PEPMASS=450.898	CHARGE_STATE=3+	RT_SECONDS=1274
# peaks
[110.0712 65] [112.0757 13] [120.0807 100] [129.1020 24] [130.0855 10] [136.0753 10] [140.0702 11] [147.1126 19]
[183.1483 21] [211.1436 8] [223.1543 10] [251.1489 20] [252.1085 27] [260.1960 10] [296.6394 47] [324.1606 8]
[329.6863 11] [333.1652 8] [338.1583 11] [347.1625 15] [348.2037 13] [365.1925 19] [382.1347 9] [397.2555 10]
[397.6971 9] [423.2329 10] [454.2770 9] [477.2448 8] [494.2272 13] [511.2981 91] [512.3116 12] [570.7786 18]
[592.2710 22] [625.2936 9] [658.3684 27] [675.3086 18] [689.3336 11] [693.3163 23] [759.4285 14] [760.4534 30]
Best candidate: PLHEDTFGGHLK
ID confidence: 99%
PTMs: none
Chemical formula: C61H91N17O18
Calculated mass: 1349.6728 Da
Bond coverage: 10 of 11
Precursor neutral mass: 1349.672 Da
Cleavage: one end was not made by the enzyme
Peak identities: 110.0712 imm H | 120.0807 imm F | 129.1020 y1-H2O | 130.0855 y1-NH3 | 147.1126 y1 | 183.1483 a2 | 211.1436 b2 | 223.1543 internal LH-CO | 251.1489 internal LH | 252.1085 internal GGH | 260.1960 y2 | 296.6394 b5^2 | 329.6863 y6^2 | 338.1583 b6-H2O^2 | 347.1625 b6^2 | 348.2037 b3 | 365.1925 internal GGHL | 382.1347 internal HED | 397.2555 y3 | 454.2770 y4 | 477.2448 b4 | 511.2981 y5 | 570.7786 y10^2 | 592.2710 b5 | 658.3684 y6 | 675.3086 b6-H2O | 693.3163 b6

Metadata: Experimental condition: run type: standard; material: synthetic tryptic peptide pool. Fragmentation: HCD; instrument: Orbitrap Fusion ETD. Material: synthetic peptides.